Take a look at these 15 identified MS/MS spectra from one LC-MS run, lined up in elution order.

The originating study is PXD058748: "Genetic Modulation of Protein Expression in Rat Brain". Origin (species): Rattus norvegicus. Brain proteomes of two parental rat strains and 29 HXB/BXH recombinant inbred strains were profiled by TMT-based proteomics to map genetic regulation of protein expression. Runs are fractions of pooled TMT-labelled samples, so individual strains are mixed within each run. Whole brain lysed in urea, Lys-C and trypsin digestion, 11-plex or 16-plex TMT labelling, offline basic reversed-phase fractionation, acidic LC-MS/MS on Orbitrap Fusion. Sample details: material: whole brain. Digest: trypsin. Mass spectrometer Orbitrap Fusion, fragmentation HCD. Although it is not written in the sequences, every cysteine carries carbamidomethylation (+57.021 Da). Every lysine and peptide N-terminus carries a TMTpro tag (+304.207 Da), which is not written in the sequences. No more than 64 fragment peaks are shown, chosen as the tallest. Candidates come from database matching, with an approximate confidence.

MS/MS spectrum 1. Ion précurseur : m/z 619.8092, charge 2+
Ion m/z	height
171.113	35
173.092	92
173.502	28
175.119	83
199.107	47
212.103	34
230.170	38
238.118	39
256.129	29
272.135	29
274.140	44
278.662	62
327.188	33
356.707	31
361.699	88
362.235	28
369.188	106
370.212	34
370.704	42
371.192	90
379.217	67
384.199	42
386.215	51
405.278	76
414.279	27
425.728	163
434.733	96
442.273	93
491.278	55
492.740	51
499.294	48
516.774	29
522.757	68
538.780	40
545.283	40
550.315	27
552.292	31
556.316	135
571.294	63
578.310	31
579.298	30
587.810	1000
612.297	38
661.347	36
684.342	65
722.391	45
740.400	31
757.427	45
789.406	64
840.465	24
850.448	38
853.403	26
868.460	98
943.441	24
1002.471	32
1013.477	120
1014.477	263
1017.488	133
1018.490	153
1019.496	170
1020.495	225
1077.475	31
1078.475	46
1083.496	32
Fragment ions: {"y1+": 175.119, "y2-NH3+": 272.135, "b1+": 362.235, "y3-NH3+": 369.188, "y3+": 386.215, "b2+": 491.278, "a3+": 550.315, "b3+": 578.310, "precursor-CH4SO++": 587.810, "b4-CH4SO+": 661.347, "y6-CH4SO+": 684.342, "b5-CH4SO+": 789.406, "b5+": 853.403}
Call: GESM[Oxidation]QPNR (good, 90%)
Mods: oxidation on M4
Elemental formula: C43[13C]7H84N14[15N]2O18S
Calculated monoisotopic mass: 1237.6046 Da
Mass error: -0.6 ppm
Source protein: Eukaryotic translation initiation factor 3 subunit G (Eif3g, Q5RK09)
Residues: 226-233

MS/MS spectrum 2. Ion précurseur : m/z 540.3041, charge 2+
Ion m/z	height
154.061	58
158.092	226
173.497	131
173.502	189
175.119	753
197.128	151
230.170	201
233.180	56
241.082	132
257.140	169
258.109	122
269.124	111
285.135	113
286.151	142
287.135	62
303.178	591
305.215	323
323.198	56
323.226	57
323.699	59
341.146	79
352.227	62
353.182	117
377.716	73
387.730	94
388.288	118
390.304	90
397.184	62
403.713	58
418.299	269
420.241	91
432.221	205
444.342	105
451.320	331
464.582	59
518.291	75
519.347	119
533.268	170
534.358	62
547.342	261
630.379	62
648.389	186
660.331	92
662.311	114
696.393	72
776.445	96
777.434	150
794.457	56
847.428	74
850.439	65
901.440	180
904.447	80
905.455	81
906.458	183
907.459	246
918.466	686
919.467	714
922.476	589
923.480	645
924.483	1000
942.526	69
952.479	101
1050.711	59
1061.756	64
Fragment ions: {"y1-NH3+": 158.092, "y1+": 175.119, "int(EGA)": 258.109, "y3-NH3+": 286.151, "y3+": 303.178, "whole tag": 305.215, "a1+": 390.304, "b1+": 418.299, "y4+": 432.221, "b2+": 519.347, "b3-H2O+": 630.379, "b3+": 648.389, "y6+": 662.311, "b4+": 777.434}
Call: ITEEGAR (good, 90%)
Mods: only the fixed ones
Elemental formula: C39[13C]7H79N11[15N]2O16
Calculated monoisotopic mass: 1078.5943 Da
Mass error: -0.6 ppm
Source protein: RCG23444 (rCG_23444, A6KH38)
Residues: 26-32

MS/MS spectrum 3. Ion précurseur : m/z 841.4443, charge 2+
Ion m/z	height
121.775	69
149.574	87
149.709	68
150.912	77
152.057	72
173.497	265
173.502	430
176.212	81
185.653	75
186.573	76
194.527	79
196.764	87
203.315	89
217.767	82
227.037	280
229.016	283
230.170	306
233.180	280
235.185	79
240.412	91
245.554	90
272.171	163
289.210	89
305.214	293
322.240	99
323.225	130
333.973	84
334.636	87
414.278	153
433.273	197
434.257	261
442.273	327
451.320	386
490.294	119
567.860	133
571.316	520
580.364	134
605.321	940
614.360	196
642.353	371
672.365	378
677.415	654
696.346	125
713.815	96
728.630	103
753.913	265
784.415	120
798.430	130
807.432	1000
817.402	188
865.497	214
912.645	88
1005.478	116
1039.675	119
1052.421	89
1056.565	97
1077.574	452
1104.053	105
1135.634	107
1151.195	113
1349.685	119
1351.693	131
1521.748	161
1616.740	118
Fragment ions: {"whole tag": 305.214, "b1+": 433.273, "y1+": 451.320, "b2+": 490.294, "y2+": 580.364, "b3+": 605.321, "y3+": 677.415, "b5+": 817.402, "y5+": 865.497, "b7+": 1005.478, "y7+": 1077.574}
Call: QGDPDSTPEK (firm, 99%)
Mods: only the fixed ones
Elemental formula: C59[13C]14H118N14[15N]4O26
Calculated monoisotopic mass: 1680.8816 Da
Mass error: -4.5 ppm
Source protein: DnaJ homolog subfamily C member 12 (Dnajc12, Q925T0)
Residues: 137-146

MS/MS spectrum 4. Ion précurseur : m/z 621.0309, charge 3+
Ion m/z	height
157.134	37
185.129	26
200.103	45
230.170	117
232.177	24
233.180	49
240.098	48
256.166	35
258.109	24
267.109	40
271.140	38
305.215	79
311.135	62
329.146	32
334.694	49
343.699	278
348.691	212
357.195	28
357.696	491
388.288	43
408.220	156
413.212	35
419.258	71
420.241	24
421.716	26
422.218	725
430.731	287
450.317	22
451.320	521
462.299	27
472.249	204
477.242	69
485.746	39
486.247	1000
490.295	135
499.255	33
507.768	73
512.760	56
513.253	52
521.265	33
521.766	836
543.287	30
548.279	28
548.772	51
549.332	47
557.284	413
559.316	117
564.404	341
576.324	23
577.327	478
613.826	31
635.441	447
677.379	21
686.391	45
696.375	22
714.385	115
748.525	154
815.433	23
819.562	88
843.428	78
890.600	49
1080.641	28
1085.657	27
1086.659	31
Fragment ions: {"int(AI-CO)": 157.134, "int(AI)": 185.129, "int(QA)": 200.103, "int(EQ-H2O)": 240.098, "int(AAI)": 256.166, "int(EQ)": 258.109, "int(HE)": 267.109, "int(QAA)": 271.140, "whole tag": 305.215, "int(EQA-H2O)": 311.135, "int(EQA)": 329.146, "b4-H2O++": 348.691, "b4++": 357.696, "b5-H2O++": 413.212, "b1+": 419.258, "b5++": 422.218, "y1+": 451.320, "a2+": 462.299, "b6-H2O++": 477.242, "b6++": 486.247, "b2+": 490.295, "b7-H2O++": 512.760, "b7-NH3++": 513.253, "b7++": 521.766, "b8-H2O++": 548.279, "b8-NH3++": 548.772, "a3+": 549.332, "b8++": 557.284, "b3-H2O+": 559.316, "y2+": 564.404, "b3+": 577.327, "b9++": 613.826, "y3+": 635.441, "a4+": 686.391, "b4-H2O+": 696.375, "b4+": 714.385, "y4+": 748.525, "a5+": 815.433, "y5+": 819.562, "b5+": 843.428, "y6+": 890.600}
Call: NASHEQAAIALK (firm, 99%)
Mods: only the fixed ones
Elemental formula: C69[13C]14H139N19[15N]4O24
Calculated monoisotopic mass: 1860.0714 Da
Mass error: -0.3 ppm
Source protein: Disks large homolog 4 (Dlg4, P31016)
Residues: 369-380

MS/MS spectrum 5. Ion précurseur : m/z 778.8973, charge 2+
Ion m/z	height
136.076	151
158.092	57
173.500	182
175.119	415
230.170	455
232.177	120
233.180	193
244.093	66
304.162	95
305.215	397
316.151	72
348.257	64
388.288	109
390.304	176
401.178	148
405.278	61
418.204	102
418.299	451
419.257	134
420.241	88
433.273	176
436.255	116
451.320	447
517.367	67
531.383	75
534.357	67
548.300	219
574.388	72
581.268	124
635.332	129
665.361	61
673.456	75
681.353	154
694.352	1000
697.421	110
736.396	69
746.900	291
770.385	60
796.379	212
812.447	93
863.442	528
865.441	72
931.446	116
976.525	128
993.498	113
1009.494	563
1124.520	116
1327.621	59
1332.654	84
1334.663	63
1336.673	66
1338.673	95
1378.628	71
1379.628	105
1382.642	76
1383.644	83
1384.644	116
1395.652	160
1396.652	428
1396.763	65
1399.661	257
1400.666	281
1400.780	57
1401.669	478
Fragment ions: {"Y immonium": 136.076, "y1-NH3+": 158.092, "y1+": 175.119, "y2+": 304.162, "whole tag": 305.215, "int(DSL)": 316.151, "y3-NH3+": 401.178, "a1+": 405.278, "y3+": 418.204, "b1+": 433.273, "b2+": 548.300, "y4+": 581.268, "b3+": 635.332, "y5+": 694.352, "precursor-NH3++": 770.385, "b5+": 863.442, "b6+": 976.525, "y8+": 1009.494, "y9+": 1124.520}
Call: QDSLDIYNER (firm, 99%)
Mods: only the fixed ones
Elemental formula: C60[13C]7H106N16[15N]2O24
Calculated monoisotopic mass: 1555.7803 Da
Mass error: -0.2 ppm
Source protein: Striatin interacting protein 2 (Strip2, A0A8I6G7M4)
Residues: 362-371

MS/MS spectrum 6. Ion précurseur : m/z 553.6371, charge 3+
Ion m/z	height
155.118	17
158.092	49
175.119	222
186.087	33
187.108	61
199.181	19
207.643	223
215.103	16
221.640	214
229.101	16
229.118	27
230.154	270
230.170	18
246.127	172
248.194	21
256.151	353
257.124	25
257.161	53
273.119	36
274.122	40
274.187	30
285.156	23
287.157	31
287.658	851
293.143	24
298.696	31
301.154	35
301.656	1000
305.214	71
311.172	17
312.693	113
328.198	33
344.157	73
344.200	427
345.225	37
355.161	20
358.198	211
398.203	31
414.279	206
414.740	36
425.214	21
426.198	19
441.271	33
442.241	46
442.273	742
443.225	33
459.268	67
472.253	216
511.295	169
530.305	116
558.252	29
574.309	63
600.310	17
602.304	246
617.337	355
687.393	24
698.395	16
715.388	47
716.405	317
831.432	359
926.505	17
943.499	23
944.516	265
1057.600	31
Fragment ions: {"y1-NH3+": 158.092, "y1+": 175.119, "int(AN)": 186.087, "int(VS)": 187.108, "int(DV)": 215.103, "b1++": 221.640, "int(LD)": 229.118, "int(CI-CO)": 246.127, "int(ANA)": 257.124, "y2-NH3+": 257.161, "int(SAN)": 273.119, "int(CI)": 274.122, "y2+": 274.187, "int(NAV)": 285.156, "b2++": 301.656, "whole tag": 305.214, "y3-NH3+": 328.198, "int(SANA)": 344.157, "y3+": 345.225, "b3++": 358.198, "a1+": 414.279, "b4++": 414.740, "int(ILDV)": 441.271, "y4-NH3+": 442.241, "b1+": 442.273, "y4+": 459.268, "b5++": 472.253, "y5+": 530.305, "a2+": 574.309, "y6-NH3+": 600.310, "b2+": 602.304, "y6+": 617.337, "a3+": 687.393, "y7-H2O+": 698.395, "b3+": 715.388, "y7+": 716.405, "y8+": 831.432, "y9-H2O+": 926.505, "b5+": 943.499, "y9+": 944.516, "y10+": 1057.600}
Call: HCILDVSANAVR (firm, 99%)
Mods: only the fixed ones
Elemental formula: C64[13C]7H120N20[15N]2O21S
Calculated monoisotopic mass: 1657.8895 Da
Mass error: +0.0 ppm

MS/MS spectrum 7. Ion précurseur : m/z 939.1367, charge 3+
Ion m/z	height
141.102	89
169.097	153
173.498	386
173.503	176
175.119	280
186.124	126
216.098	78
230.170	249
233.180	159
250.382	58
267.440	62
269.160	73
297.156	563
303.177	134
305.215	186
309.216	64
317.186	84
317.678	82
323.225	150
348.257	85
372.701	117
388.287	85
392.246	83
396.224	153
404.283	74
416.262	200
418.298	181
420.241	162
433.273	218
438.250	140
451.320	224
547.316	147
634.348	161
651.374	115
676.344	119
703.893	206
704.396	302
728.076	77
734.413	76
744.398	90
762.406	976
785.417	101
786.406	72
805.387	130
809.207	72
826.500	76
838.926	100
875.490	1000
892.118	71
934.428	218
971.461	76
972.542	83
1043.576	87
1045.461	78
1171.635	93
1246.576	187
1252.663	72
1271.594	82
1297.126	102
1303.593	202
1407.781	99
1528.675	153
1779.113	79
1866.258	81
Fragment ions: {"int(PA-CO)": 141.102, "int(PA)": 169.097, "y1+": 175.119, "int(SQ)": 216.098, "int(PAQ)": 297.156, "y2+": 303.177, "whole tag": 305.215, "int(PAQV)": 396.224, "y3+": 416.262, "b1+": 433.273, "b2+": 547.316, "b3+": 634.348, "y5+": 676.344, "a4+": 734.413, "b4-H2O+": 744.398, "b4+": 762.406, "y6+": 805.387, "b5+": 875.490, "y7+": 934.428, "b6+": 972.542, "b7+": 1043.576, "y8-NH3+": 1045.461, "b8+": 1171.635, "y10+": 1246.576, "y11+": 1303.593, "y13-NH3+": 1528.675}
Call: QNSQLPAQVQNGPSQEEMEIQR (firm, 99%)
Mods: only the fixed ones
Elemental formula: C110[13C]7H192N34[15N]2O42S
Calculated monoisotopic mass: 2814.3891 Da
Mass error: -0.3 ppm
Source protein: ENAH, actin regulator (Enah, A0A8I6GMP8)
Residues: 146-167

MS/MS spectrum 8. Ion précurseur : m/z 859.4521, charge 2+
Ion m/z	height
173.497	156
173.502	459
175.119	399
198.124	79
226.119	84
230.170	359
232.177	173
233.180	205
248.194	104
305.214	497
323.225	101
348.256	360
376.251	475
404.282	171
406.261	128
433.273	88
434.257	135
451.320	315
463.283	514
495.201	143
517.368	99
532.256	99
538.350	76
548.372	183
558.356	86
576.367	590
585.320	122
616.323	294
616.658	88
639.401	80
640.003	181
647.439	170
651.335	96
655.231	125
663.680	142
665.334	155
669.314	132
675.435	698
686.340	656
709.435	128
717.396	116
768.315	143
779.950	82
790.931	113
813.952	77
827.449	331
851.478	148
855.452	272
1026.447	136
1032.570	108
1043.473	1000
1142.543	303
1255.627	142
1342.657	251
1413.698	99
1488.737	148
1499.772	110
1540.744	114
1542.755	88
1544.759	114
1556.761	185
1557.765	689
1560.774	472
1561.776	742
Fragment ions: {"y1+": 175.119, "whole tag": 305.214, "a1+": 348.256, "b1+": 376.251, "b2+": 463.283, "int(PMEH)": 495.201, "y4-NH3+": 532.256, "a3+": 548.372, "b3-H2O+": 558.356, "b3+": 576.367, "b8++": 585.320, "a4+": 647.439, "int(PMEHC)": 655.231, "b9++": 665.334, "y5-NH3+": 669.314, "b4+": 675.435, "y5+": 686.340, "int(PMEHCI)": 768.315, "y8-NH3+": 1026.447, "b7+": 1032.570, "y8+": 1043.473, "y9+": 1142.543, "y10+": 1255.627, "y11+": 1342.657}
Call: ASLVPMEHCITR (firm, 99%)
Mods: only the fixed ones
Elemental formula: C67[13C]7H125N19[15N]2O21S2
Calculated monoisotopic mass: 1716.8976 Da
Mass error: -4.6 ppm
Source protein: SPARC-like protein 1 (Sparcl1, P24054)
Residues: 588-599

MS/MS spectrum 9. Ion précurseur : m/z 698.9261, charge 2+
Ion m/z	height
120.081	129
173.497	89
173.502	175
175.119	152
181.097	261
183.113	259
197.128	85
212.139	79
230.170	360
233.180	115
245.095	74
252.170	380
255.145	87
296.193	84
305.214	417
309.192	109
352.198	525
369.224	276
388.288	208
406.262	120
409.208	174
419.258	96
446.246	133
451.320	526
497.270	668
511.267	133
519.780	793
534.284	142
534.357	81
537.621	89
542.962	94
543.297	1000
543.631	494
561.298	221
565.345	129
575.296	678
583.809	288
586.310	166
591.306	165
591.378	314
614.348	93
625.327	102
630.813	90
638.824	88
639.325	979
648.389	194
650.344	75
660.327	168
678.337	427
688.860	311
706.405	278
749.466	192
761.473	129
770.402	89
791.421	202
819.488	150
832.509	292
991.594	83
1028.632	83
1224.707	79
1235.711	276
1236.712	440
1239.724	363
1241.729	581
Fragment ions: {"y1+": 175.119, "y2-NH3+": 255.145, "whole tag": 305.214, "y3-NH3+": 352.198, "y3+": 369.224, "b1+": 406.262, "y5+": 565.345, "b3+": 648.389, "y7+": 749.466, "b4+": 761.473, "b5+": 832.509, "y9+": 991.594, "b7+": 1028.632}
Call: TLELAPVPPR (good, 90%)
Mods: only the fixed ones
Elemental formula: C58[13C]7H110N14[15N]2O17
Calculated monoisotopic mass: 1395.8410 Da
Mass error: -2.4 ppm
Source protein: Disks large-associated protein 3 (Dlgap3, P97838)
Residues: 592-601

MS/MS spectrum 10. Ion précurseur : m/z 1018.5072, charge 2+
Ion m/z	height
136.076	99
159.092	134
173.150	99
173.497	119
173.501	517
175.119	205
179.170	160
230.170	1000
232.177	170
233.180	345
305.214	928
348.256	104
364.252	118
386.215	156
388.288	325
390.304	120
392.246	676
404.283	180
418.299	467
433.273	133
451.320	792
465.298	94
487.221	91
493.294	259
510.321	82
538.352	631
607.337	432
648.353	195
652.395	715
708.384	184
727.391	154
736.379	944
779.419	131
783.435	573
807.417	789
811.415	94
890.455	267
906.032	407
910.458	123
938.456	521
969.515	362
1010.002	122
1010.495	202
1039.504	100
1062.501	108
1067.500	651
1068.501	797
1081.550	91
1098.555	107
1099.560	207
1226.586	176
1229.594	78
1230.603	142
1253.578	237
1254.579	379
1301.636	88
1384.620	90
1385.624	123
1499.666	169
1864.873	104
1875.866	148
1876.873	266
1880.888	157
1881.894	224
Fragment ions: {"W immonium": 159.092, "whole tag": 305.214, "a1+": 364.252, "b1+": 392.246, "y1+": 451.320, "a2+": 465.298, "b2+": 493.294, "y2+": 538.352, "b3+": 607.337, "y3+": 652.395, "a4+": 708.384, "b4+": 736.379, "a5+": 779.419, "y4+": 783.435, "b5+": 807.417, "a6+": 910.458, "b6+": 938.456, "y5+": 969.515, "precursor-NH3++": 1010.002, "precursor-NH3++ isotope": 1010.495, "a7+": 1039.504, "b7+": 1067.500, "b7+ isotope": 1068.501, "y6+": 1098.555, "y7+": 1229.594, "b8+": 1253.578, "b9+": 1384.620, "b9+ isotope": 1385.624}
Call: STNEAMEWMNSK (firm, 99%)
Mods: only the fixed ones
Elemental formula: C74[13C]14H140N18[15N]4O28S2
Calculated monoisotopic mass: 2035.0000 Da
Mass error: -0.1 ppm
Source protein: Heat shock 70 kDa protein 4 (Hspa4, O88600)
Residues: 737-748

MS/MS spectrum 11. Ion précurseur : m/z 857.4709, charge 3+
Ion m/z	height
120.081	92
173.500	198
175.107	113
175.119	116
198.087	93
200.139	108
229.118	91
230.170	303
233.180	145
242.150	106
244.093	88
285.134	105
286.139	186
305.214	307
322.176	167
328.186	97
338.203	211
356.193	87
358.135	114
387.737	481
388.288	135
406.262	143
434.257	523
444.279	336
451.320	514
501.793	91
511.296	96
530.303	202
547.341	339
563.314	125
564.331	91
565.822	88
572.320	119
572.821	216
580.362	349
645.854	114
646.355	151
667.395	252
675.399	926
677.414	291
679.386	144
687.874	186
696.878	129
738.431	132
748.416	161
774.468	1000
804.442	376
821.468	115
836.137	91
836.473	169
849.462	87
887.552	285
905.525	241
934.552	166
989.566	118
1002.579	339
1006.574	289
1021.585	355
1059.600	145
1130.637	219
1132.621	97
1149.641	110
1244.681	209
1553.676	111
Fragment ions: {"int(DGA)": 244.093, "int(LDG)": 286.139, "whole tag": 305.214, "int(VLD)": 328.186, "int(NIQ)": 356.193, "int(DGAN)": 358.135, "a1+": 406.262, "b1+": 434.257, "y1+": 451.320, "b2+": 547.341, "y2+": 580.362, "y3+": 667.395, "b3+": 675.399, "y4+": 738.431, "b4+": 774.468, "y5-CH4SO+": 821.468, "precursor-CH4SO+++": 836.137, "precursor-CH4SO+++ isotope": 836.473, "b5+": 887.552, "y6-CH4SO+": 934.552, "b6+": 1002.579, "y7-CH4SO+": 1021.585, "b7+": 1059.600, "b8+": 1130.637, "y8-CH4SO+": 1149.641, "b9+": 1244.681}
Call: ELQVLDGANIQSIM[Oxidation]ASEK (firm, 99%)
Mods: oxidation on M14
Elemental formula: C98[13C]14H190N24[15N]4O37S
Calculated monoisotopic mass: 2569.3918 Da
Mass error: -0.4 ppm

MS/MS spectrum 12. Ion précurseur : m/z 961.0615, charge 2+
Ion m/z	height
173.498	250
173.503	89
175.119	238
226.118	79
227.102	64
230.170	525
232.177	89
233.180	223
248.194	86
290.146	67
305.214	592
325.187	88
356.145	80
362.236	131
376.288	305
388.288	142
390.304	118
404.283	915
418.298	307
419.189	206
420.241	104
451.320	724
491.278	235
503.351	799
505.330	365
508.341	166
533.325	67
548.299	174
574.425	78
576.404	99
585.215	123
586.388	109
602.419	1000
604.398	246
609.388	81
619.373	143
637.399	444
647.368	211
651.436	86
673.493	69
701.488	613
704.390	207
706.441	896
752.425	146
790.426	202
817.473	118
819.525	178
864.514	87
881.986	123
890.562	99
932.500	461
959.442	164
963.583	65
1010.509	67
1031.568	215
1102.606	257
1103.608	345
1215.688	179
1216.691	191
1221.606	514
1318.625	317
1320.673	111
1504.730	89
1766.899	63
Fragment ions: {"whole tag": 305.214, "b1+": 362.236, "y1+": 451.320, "b2+": 491.278, "y2+": 508.341, "b3+": 548.299, "y3+": 609.388, "a4+": 619.373, "b4+": 647.368, "b5+": 704.390, "y4+": 706.441, "b6+": 817.473, "y5+": 819.525, "y6+": 890.562, "b7+": 932.500, "b8+": 1031.568, "b9+": 1102.606, "b9+ isotope": 1103.608, "b10+": 1215.688, "b10+ isotope": 1216.691}
Call: GEGVGIDVALPTGK (firm, 99%)
Mods: only the fixed ones
Elemental formula: C73[13C]14H147N17[15N]4O26
Calculated monoisotopic mass: 1920.1177 Da
Mass error: -4.8 ppm

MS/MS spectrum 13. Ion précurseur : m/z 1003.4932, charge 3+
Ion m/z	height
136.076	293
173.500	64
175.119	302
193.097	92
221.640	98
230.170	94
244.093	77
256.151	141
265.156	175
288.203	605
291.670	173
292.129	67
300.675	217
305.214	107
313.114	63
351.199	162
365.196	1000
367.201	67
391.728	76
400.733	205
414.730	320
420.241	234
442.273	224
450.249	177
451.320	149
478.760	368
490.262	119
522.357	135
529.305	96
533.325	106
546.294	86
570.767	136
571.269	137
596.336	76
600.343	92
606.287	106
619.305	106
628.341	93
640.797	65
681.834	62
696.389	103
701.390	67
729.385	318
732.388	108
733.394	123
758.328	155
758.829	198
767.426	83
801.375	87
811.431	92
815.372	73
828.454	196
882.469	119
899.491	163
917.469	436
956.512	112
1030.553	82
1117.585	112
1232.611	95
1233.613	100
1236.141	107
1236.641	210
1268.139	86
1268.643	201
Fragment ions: {"Y immonium": 136.076, "whole tag": 305.214, "b3++": 367.201, "y1+": 451.320, "y2+": 522.357, "b6++": 570.767, "b6++ isotope": 571.269, "b2+": 596.336, "b7++": 606.287, "b8-H2O++": 640.797, "b3+": 733.394, "b10++": 758.328, "b10++ isotope": 758.829, "y4+": 811.431, "y5+": 882.469}
Call: YQHYEDASCGLLSGLQACEAK (good, 90%)
Mods: only the fixed ones
Elemental formula: C117[13C]14H204N30[15N]4O42S2
Calculated monoisotopic mass: 3007.4665 Da
Mass error: -2.9 ppm

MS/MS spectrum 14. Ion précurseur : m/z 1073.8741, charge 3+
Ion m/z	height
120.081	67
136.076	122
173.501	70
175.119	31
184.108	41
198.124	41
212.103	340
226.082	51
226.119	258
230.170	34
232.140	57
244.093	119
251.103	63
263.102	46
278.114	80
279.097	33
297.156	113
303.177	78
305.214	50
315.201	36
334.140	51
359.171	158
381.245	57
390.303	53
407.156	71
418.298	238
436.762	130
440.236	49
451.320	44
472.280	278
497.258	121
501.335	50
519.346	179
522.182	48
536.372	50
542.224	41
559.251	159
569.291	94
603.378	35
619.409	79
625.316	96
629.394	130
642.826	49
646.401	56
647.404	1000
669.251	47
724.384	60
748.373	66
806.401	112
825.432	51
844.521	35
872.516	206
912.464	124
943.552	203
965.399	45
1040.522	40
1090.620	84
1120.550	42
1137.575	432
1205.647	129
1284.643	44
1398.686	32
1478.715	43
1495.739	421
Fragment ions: {"F immonium": 120.081, "Y immonium": 136.076, "y1+": 175.119, "int(PN-CO)": 184.108, "int(QP-CO)": 198.124, "int(PN)": 212.103, "int(NE-H2O)": 226.082, "int(QP)": 226.119, "y2+": 232.140, "int(NE)": 244.093, "int(DY-CO)": 251.103, "int(FD)": 263.102, "int(YN)": 278.114, "int(DY)": 279.097, "int(PQA)": 297.156, "y3+": 303.177, "whole tag": 305.214, "int(AFD)": 334.140, "int(PNF)": 359.171, "a1+": 390.303, "int(YNE)": 407.156, "b1+": 418.298, "y4+": 440.236, "y5+": 497.258, "b2-H2O+": 501.335, "b2+": 519.346, "int(DYNE)": 522.182, "int(PQAFD)": 559.251, "y11++": 569.291, "a3+": 619.409, "y6+": 625.316, "b3-H2O+": 629.394, "y12++": 642.826, "b3+": 647.404, "y7+": 724.384, "y14++": 748.373, "y8+": 825.432, "a5+": 844.521, "b5+": 872.516, "y9+": 912.464, "b6+": 943.552, "y10+": 1040.522, "b7+": 1090.620, "y11-NH3+": 1120.550, "y11+": 1137.575, "b8+": 1205.647, "y12+": 1284.643, "y13+": 1398.686, "y14-NH3+": 1478.715, "y14+": 1495.739}
Call: LTQPQAFDYNEIPNFPQSTVQGHAGR (firm, 99%)
Mods: only the fixed ones
Elemental formula: C137[13C]7H216N38[15N]2O44
Calculated monoisotopic mass: 3218.6070 Da
Mass error: -2.0 ppm
Source protein: Purine nucleoside phosphorylase (Pnp, P85973)
Residues: 42-67

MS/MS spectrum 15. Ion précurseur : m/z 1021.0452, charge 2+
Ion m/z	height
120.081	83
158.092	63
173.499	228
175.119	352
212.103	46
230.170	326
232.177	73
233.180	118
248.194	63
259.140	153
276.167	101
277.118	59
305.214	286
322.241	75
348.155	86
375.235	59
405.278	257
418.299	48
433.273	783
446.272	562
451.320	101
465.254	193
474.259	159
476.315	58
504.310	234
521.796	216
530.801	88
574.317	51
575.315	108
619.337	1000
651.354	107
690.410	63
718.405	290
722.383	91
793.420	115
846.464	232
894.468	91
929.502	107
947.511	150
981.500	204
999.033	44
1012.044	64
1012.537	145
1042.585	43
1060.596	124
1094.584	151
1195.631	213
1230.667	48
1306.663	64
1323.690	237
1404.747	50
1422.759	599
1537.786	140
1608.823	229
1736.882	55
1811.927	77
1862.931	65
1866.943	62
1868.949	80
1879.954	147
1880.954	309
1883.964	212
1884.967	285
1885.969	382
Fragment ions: {"F immonium": 120.081, "y1-NH3+": 158.092, "y1+": 175.119, "y2-NH3+": 259.140, "y2+": 276.167, "int(FE)": 277.118, "whole tag": 305.214, "int(AFE)": 348.155, "y3+": 375.235, "a1+": 405.278, "b1+": 433.273, "y4+": 446.272, "a2+": 476.315, "b2+": 504.310, "y5+": 575.315, "b3+": 619.337, "a4+": 690.410, "b4+": 718.405, "y6+": 722.383, "y7+": 793.420, "b5+": 846.464, "y8+": 894.468, "b6-H2O+": 929.502, "b6+": 947.511, "y9+": 981.500, "precursor-H2O++": 1012.044, "precursor-NH3++": 1012.537, "b7-H2O+": 1042.585, "b7+": 1060.596, "y10+": 1094.584, "y11+": 1195.631, "b9-H2O+": 1230.667, "y12-NH3+": 1306.663, "y12+": 1323.690, "y13-H2O+": 1404.747, "y13+": 1422.759, "y14+": 1537.786, "y15+": 1608.823}
Call: QADVQTLSTAFEAVTR (firm, 99%)
Mods: only the fixed ones
Elemental formula: C82[13C]7H146N22[15N]2O30
Calculated monoisotopic mass: 2040.0812 Da
Mass error: -2.6 ppm
Source protein: Membrane-associated phosphatidylinositol transfer protein 1 (Pitpnm1, Q5U2N3)
Residues: 450-465